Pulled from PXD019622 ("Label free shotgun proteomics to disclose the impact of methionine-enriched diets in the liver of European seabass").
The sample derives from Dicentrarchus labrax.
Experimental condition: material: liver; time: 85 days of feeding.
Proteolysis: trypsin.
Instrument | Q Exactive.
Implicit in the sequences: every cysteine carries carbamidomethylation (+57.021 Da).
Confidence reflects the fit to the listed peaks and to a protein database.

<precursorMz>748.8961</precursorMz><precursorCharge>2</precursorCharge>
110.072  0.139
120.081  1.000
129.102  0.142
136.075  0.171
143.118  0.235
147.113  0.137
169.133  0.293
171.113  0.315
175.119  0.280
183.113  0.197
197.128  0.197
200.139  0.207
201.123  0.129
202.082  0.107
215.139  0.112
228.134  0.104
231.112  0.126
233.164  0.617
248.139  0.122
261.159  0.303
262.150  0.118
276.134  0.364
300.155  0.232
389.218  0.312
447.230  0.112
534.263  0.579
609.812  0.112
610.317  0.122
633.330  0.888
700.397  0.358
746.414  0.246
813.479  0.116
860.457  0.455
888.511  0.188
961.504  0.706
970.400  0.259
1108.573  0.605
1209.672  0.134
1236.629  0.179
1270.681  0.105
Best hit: IFQFTNIVSNASR (0.99)
PTMs: none
Chemical formula: C67H105N19O20
Monoisotopic mass: 1495.7783 Da
Precursor mass error: -0.5 ppm
Backbone bonds with an ion: 10 of 12
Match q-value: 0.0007
Protein match: Isochorismatase domain containing 2 (A0A8C4DFE2)
Species: Dicentrarchus labrax
Measured neutral mass: 1495.778 Da
Residues the ladder does not order: I1-F2, N10-A11
Explained peaks:
m/z 120.081: Imm-F
m/z 175.119: y1
m/z 200.139: internal NI-CO
m/z 202.082: internal SN
m/z 228.134: internal NI
m/z 233.164: a2
m/z 248.139: internal FQ-CO
m/z 261.159: b2
m/z 262.150: y2
m/z 276.134: internal FQ
m/z 389.218: b3
m/z 447.230: y4
m/z 534.263: y5
m/z 609.812: y11-H2O(2+)
m/z 610.317: y11-H2O(2+) iso1
m/z 633.330: y6
m/z 746.414: y7
m/z 860.457: y8
m/z 961.504: y9
m/z 1108.573: y10
m/z 1236.629: y11